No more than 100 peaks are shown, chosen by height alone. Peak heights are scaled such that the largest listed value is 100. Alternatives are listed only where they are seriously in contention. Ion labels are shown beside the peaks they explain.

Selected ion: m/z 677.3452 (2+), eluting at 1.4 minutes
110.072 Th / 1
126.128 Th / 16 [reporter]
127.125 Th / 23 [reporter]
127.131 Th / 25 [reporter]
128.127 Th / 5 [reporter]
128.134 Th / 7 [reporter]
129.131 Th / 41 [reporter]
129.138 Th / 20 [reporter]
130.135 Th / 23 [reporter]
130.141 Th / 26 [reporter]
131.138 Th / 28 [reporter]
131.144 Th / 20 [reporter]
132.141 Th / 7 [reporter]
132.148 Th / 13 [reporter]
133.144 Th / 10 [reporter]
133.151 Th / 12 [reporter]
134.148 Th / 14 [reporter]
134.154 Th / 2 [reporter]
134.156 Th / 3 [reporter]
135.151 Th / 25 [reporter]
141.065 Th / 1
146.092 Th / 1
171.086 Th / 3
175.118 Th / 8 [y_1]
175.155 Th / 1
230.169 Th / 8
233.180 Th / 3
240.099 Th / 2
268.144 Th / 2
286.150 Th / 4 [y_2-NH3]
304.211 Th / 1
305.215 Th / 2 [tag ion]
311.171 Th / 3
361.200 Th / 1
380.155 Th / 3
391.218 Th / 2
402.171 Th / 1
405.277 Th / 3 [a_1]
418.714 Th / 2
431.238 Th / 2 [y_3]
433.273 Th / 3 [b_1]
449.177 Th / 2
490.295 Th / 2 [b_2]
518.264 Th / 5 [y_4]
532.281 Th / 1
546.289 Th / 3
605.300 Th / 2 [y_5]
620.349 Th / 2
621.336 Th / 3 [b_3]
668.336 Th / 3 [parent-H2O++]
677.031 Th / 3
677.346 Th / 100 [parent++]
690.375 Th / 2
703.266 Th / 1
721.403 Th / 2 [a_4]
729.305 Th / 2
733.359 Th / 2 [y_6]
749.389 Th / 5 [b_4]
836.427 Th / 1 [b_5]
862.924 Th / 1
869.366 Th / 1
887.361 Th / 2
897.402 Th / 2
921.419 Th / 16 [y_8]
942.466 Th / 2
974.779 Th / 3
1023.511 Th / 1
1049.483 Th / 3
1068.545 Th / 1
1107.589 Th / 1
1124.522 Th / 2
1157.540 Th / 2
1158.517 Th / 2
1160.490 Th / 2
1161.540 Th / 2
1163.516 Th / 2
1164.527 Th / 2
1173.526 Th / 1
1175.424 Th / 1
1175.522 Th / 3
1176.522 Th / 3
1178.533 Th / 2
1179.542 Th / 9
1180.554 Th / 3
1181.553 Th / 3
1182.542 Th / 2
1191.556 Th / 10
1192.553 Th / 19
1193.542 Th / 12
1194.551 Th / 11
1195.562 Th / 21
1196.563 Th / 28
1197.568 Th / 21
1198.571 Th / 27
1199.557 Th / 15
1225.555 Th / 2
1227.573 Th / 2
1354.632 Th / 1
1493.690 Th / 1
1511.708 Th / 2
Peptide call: [TMTpro]-QGMQSSQQR
Probability correct: 99%
PTMs: a TMTpro tag on the N-terminus
Precursor mass error: -2.4 ppm
Intensity explained: 63%
Neutral mass: 1352.676 Da
Order taken from the database: none

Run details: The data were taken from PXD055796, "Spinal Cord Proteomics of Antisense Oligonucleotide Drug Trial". The sample originates from Homo sapiens. Experimental condition: run type: fraction series; material: spinal cord tissue; extract: high-pH reversed-phase peptide fraction; fraction: 55. Proteolytic enzyme: trypsin. MS/MS on Orbitrap Astral, fragmentation by HCD.